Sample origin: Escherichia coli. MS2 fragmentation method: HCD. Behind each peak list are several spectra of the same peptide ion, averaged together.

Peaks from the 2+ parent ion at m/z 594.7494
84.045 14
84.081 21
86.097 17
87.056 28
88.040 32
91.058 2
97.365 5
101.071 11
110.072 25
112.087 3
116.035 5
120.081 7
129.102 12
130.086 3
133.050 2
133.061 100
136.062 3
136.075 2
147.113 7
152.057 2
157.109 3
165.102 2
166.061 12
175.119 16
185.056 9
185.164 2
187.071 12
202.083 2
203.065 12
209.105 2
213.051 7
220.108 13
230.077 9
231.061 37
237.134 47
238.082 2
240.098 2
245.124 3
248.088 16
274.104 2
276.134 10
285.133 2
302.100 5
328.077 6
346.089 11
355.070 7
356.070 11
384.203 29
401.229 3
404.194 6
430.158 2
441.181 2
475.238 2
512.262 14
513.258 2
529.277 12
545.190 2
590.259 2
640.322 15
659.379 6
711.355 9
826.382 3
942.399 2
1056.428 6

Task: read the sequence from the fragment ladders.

For precursor m/z 594.7494 and charge 2+: neutral mass 1187.484 Da.

b ladder, read from the N-terminal end, beginning with a proton (1.007):
b2 237.134: +236.127 = a mass that would fit H + V
b3 384.203: +147.069 = F
b4 512.262: +128.059 = Q
b5 640.322: +128.060 = Q
b6 711.355: +71.033 = A
b7 826.382: +115.027 = D
b9 1056.428: +230.046 = a gap consistent with D + D
What is left from the last b ion to MH+ less water: 114.05 = N

The steps fix [gap 236.127]FQQAD[gap 230.046]N, where a mass stands for residues that they leave open.

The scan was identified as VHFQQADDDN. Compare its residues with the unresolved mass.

VH accounts for the 236.127 gap (calc. 236.127).
DD accounts for the 230.046 gap (calc. 230.054).
Total: 1187.484 Da calculated, 1187.484 Da from the precursor.

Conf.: secure
Peak assignments: y1 = 133.061, b2 = 237.134, y2-NH3 = 231.061, Imm-D = 88.040, b3 = 384.203, Imm-N = 87.056, Imm-H = 110.072, y2 = 248.088, b5 = 640.322, b4 = 512.262, Imm-Q-NH3 = 84.045, int. AD = 187.071, y3-NH3 = 346.089, Imm-Q = 101.071, int. FQ = 276.134, b6 = 711.355, y2-H2O = 230.077, Imm-F = 120.081, b9 = 1056.428, int. FQQ = 404.194, y1-NH3 = 116.035, int. ADD = 302.100, b7 = 826.382, int. HF = 285.133, int. QADD = 430.158, b4 13C = 513.258